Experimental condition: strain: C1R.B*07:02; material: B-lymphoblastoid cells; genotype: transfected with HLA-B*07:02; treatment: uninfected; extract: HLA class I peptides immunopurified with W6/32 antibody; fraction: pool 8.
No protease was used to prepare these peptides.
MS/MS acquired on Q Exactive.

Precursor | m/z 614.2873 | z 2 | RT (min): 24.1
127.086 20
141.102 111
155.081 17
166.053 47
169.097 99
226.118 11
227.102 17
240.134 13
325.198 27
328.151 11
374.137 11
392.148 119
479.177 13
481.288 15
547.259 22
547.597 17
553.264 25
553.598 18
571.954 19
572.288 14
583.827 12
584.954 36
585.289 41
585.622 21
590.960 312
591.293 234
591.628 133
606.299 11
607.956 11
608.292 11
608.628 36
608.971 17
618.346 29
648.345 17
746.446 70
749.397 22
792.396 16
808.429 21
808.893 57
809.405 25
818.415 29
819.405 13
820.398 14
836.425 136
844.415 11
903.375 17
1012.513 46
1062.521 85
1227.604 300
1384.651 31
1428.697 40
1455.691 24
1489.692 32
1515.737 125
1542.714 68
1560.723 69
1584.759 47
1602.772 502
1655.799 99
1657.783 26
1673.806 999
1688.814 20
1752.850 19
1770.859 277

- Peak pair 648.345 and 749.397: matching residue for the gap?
  Measured gap 101.052 versus residue mass 101.048: a match to threonine (T).

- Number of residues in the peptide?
  The peptide has 11 residues.

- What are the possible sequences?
  APRPPETSPEM(ox) - confident, 99%

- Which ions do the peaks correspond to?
  836.425 [b8] | 392.148 [y3] | 141.102 [a2] | 169.097 [b2] | 1062.521 [b10] | 166.053 [y1] | 818.415 [b8-H2O] | 325.198 [b3] | 749.397 [b7] | 808.429 [a8] | 903.375 [y8] | 648.345 [b6] | 819.405 [b8-NH3] | 479.177 [y4] | 374.137 [y3-H2O] | 328.151 [y3-CH4SO]

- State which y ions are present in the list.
  y1, y3, y4 and y8.

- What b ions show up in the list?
  b2, b3, b6, b7, b8 and b10.

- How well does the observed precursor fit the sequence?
  Theoretical m/z = 614.2873, thus error = -0.1 ppm.

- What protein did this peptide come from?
  EH domain-binding protein 1-like protein 1 (EHBP1L1, Q8N3D4), residues 278 to 288.